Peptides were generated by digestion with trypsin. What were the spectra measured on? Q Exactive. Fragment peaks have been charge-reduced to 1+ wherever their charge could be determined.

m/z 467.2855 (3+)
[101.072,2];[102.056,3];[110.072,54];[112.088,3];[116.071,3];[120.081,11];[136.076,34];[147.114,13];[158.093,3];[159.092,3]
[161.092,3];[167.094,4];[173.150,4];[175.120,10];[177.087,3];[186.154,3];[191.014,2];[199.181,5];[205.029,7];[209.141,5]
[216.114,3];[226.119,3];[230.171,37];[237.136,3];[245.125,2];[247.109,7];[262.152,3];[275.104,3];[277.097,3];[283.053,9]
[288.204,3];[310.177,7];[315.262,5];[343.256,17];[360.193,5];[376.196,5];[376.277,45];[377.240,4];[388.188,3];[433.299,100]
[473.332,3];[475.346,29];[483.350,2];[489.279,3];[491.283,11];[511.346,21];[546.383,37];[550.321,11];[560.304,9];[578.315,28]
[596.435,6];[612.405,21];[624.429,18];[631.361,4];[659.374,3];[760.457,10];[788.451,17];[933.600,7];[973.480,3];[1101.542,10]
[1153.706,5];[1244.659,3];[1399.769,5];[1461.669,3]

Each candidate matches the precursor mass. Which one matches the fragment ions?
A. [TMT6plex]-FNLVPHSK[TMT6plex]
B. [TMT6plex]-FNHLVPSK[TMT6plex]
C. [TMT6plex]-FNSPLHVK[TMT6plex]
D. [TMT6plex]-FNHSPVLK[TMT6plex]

C, that is, [TMT6plex]-FNSPLHVK[TMT6plex]. Compare the matched b and y ions: 3 for A, 3 for B, 7 for C and 3 for D.

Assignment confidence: almost certain
Matched peaks: 110.072 is H immonium, 376.277 is y1, 230.171 is whole tag, 475.346 is y2, 578.315 is b3, 612.405 is y3, 788.451 is b5, 120.081 is F immonium, 550.321 is a3, 491.283 is b2, 760.457 is a5, 560.304 is b3-H2O, 377.240 is b1